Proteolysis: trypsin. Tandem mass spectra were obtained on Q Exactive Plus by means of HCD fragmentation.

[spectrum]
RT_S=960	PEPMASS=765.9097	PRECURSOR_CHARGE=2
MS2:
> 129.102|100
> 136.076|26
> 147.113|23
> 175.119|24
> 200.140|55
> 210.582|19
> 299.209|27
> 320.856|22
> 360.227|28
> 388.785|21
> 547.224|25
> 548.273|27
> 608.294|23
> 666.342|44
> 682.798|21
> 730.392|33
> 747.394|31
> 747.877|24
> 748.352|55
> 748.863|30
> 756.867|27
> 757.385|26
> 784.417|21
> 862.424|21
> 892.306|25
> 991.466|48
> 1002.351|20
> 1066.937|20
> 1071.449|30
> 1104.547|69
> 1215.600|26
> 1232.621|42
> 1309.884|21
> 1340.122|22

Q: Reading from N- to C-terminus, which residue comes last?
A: The residue is lysine (K).

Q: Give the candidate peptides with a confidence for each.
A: AKVQIEDSGEAQKK, 0.99

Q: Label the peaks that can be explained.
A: 147.113 is y1+, 747.394 is y7+, 862.424 is y8+, 991.466 is y9+, 1104.547 is y10+, 1232.621 is y11+, 666.342 is y12++, 730.392 is y13++, 200.140 is b2+, 299.209 is b3+, 784.417 is b7+, 129.102 is y1-H2O+, 1215.600 is y11-NH3+, 608.294 is y11-NH3++, 757.385 is precursor-NH3++

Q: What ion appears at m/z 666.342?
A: m/z 666.342 is y12++: the last 12 residues (VQIEDSGEAQKK), charge 2+.

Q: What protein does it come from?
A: Arf-GAP domain-containing protein (AXG93_2515s1440, A0A176W7T4), residues 315 to 328 (other genes whose proteins hold it: 1).